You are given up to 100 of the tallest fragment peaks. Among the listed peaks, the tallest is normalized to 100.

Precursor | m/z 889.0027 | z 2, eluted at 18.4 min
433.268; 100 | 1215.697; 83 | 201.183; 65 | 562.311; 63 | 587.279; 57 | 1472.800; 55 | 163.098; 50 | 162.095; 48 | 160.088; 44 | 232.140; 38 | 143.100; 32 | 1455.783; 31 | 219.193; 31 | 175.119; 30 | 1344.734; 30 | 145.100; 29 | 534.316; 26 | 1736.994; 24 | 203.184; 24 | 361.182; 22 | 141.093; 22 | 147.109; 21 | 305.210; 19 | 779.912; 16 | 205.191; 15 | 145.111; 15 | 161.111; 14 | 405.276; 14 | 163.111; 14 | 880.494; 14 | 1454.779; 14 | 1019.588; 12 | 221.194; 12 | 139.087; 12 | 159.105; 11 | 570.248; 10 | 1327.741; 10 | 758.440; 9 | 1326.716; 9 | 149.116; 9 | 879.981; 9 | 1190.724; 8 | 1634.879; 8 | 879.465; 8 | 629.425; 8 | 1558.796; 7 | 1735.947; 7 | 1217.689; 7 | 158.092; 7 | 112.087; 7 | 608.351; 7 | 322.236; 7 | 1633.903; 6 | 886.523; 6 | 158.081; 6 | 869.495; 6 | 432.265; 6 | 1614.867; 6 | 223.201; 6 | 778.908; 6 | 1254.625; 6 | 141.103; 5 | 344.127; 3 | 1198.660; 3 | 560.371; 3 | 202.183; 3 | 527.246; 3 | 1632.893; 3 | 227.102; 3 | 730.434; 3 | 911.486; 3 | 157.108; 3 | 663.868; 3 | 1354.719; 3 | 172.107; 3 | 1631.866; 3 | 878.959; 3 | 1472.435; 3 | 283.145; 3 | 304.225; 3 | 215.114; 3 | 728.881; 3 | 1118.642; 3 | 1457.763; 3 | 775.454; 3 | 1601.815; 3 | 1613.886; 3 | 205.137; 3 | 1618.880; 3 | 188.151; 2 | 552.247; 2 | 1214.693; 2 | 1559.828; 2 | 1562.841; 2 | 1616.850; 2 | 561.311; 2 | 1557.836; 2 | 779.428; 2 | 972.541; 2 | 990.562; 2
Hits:
1. (itraq8)-QEPVK(itraq8)PEEGR, probability 0.99
Molecular formula: C63[13C]14H129N21[15N]2O24
Calculated monoisotopic mass: 1775.9991 Da
Precursor mass error: -4.7 ppm
Intensity explained: 42%
Organism: Homo sapiens
Neutral mass: 1775.991 Da
Assignments:
112.087,immonium R-NH3
157.108,y1-H2O
158.092,y1-NH3
175.119,y1
215.114,y2-NH3
232.140,y2
305.210,cleaved tag
361.182,y3
405.276,a1
433.268,b1
534.316,a2
562.311,b2
570.248,y5-NH3
587.279,y5
608.351,y8^2
629.425,int(PVK(itraq8))
663.868,y9-H2O^2
730.434,a4
758.440,b4
880.494,prec-NH3^2
1019.588,y6
1118.642,y7
1190.724,b5
1198.660,y8-NH3
1215.697,y8
1326.716,y9-H2O
1344.734,y9

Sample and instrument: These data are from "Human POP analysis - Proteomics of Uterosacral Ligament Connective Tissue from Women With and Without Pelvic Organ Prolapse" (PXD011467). The specimen is from Homo sapiens. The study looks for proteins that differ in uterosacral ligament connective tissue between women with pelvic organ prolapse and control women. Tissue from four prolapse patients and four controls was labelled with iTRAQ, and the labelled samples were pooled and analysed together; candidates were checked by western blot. Sample conditions: material: uterosacral ligament connective tissue. For digestion, trypsin was used. The data come from Q Exactive.